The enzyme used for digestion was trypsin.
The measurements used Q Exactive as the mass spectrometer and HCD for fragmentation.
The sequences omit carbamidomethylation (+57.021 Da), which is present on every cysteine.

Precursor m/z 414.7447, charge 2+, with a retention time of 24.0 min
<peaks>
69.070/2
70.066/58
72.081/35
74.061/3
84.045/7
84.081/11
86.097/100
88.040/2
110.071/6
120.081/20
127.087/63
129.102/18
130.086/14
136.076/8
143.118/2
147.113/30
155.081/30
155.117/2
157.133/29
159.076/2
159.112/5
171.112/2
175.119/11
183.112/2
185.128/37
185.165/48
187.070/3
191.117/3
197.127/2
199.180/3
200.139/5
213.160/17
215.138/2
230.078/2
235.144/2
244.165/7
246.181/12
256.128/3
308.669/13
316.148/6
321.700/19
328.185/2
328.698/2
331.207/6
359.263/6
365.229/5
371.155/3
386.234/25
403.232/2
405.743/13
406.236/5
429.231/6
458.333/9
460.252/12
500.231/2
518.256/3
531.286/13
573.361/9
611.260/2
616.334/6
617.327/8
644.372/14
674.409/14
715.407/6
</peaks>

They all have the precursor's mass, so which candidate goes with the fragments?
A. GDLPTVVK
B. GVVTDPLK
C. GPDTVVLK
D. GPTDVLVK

The answer is D. b and y ion matches: 3 for A, 2 for B, 7 for C and 10 for D.

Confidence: 99%
Ions assigned:
70.066,immonium P
72.081,immonium V
74.061,immonium T
84.081,immonium K-NH3
86.097,immonium L/I
88.040,immonium D
127.087,a2
129.102,y1-H2O
130.086,y1-NH3
147.113,y1
155.081,b2
185.165,int. VL-CO
213.160,int. VL
246.181,y2
256.128,b3
316.148,int. TDV
328.185,int. DVL
328.698,y6-H2O^2
359.263,y3
371.155,b4
386.234,y7^2
405.743,parent-H2O^2
406.236,parent-NH3^2
429.231,int. TDVL
458.333,y4
573.361,y5
674.409,y6
Apparently also in the isolation window: IALAEGVR (2+), giving y1 175.119, b2 185.128, y3 331.207, y4 460.252, y5 531.286, y6 644.372, y7 715.407